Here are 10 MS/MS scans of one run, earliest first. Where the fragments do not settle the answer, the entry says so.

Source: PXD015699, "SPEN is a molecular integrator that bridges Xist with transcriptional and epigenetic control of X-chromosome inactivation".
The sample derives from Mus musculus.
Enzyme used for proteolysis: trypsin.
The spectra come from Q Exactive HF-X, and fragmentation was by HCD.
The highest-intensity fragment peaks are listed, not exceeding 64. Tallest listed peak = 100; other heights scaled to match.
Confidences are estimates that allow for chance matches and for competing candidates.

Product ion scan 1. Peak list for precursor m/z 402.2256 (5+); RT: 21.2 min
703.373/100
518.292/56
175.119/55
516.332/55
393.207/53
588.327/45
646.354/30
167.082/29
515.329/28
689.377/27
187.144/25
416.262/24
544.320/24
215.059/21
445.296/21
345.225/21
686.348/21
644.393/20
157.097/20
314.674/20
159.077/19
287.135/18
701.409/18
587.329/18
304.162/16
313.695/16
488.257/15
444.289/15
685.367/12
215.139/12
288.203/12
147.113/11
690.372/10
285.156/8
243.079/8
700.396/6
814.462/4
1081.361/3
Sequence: no confident match

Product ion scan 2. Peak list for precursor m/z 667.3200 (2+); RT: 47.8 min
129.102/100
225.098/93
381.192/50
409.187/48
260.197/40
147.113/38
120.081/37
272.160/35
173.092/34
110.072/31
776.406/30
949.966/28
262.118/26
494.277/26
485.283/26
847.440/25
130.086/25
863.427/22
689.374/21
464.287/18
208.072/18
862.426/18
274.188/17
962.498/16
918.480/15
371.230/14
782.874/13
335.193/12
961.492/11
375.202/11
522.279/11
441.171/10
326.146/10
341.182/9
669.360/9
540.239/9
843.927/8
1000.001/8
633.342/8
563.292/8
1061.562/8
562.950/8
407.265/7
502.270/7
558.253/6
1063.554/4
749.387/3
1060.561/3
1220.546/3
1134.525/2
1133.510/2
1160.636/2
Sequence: no confident match

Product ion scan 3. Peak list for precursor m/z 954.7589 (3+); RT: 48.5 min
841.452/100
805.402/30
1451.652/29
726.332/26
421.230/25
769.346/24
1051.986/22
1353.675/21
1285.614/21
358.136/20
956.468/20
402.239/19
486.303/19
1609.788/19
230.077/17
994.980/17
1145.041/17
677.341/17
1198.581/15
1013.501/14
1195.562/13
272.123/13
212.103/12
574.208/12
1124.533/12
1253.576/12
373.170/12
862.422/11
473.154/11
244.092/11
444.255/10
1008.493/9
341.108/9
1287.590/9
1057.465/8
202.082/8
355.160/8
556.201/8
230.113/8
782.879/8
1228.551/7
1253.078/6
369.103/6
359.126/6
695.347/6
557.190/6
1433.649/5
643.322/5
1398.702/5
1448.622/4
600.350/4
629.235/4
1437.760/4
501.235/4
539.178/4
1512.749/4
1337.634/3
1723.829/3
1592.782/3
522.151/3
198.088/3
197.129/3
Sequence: none found

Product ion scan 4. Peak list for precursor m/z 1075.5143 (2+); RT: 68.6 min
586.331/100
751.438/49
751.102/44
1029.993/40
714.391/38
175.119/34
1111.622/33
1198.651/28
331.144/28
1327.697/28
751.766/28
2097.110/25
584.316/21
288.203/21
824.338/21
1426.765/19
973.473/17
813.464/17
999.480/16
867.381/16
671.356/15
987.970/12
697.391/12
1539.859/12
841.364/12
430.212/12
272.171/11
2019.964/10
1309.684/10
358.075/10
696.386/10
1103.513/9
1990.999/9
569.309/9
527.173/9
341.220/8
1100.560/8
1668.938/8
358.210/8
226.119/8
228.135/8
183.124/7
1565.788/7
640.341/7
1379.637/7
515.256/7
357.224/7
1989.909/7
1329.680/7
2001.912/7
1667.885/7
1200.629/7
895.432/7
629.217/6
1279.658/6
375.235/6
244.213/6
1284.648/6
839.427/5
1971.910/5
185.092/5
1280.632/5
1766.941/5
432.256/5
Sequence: no confident match

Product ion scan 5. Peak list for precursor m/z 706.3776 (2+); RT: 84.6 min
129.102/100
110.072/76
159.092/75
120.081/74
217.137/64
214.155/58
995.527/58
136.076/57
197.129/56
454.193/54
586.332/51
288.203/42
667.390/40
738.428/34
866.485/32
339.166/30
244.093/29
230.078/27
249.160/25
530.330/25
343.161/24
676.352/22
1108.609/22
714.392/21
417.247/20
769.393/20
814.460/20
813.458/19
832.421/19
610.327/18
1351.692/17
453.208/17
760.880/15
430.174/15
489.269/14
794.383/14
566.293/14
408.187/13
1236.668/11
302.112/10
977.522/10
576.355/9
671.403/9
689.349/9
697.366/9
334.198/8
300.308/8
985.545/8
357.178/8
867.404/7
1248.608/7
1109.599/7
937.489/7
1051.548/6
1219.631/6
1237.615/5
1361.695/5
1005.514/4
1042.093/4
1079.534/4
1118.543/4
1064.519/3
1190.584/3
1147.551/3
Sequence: no reliable match

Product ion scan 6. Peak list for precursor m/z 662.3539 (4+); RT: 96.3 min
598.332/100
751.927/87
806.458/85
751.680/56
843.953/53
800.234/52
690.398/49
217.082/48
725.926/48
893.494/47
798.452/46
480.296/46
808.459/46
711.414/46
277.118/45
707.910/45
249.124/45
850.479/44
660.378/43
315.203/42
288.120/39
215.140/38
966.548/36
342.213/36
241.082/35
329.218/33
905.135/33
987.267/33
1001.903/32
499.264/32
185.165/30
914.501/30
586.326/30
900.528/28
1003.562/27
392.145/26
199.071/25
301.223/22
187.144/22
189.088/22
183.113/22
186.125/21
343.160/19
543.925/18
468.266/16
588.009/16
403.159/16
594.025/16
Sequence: not identified

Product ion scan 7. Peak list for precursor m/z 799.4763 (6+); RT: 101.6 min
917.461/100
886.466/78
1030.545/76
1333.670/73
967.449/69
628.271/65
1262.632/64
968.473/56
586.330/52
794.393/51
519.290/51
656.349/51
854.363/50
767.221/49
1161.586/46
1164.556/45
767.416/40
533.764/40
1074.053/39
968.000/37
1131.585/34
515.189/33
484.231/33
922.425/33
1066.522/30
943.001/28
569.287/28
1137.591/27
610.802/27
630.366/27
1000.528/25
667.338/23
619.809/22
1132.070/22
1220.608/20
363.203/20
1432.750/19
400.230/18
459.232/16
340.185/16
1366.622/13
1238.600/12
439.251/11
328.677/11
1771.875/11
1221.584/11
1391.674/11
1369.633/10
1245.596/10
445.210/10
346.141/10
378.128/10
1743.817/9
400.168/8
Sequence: none found
Part of the spectrum fits: HDFDLPELVATMLNFHGVSTR, charge 3, m/z 800.40; its peaks: b4 515.189, y5 519.290, b5 628.271, y6 656.349, b7 854.363, y8 917.461, b8 967.449, y9 1030.545, b9 1066.522, y10 1161.586, b11 1238.600, y11 1262.632, y12 1333.670

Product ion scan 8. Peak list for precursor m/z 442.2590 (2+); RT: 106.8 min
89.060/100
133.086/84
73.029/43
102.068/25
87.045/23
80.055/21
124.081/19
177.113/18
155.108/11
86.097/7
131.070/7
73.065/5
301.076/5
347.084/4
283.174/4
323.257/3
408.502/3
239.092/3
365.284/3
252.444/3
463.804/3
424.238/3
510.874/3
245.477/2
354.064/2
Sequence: unknown

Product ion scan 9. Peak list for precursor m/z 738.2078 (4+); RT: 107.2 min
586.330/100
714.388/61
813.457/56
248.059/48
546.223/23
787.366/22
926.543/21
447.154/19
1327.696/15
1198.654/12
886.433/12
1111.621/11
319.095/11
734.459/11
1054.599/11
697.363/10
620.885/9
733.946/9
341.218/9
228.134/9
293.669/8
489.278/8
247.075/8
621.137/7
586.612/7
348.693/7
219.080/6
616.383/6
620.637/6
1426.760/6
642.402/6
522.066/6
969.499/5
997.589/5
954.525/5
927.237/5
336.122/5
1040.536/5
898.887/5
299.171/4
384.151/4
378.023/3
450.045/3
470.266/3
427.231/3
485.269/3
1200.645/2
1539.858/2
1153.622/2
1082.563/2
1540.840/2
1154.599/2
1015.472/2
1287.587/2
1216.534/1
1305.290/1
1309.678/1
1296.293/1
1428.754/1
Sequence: unassigned

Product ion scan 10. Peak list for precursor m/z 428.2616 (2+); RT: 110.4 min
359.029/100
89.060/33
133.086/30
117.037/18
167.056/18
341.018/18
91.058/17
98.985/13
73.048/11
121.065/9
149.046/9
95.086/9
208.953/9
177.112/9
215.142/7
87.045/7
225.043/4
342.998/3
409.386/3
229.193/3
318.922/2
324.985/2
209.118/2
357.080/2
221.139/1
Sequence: no reliable match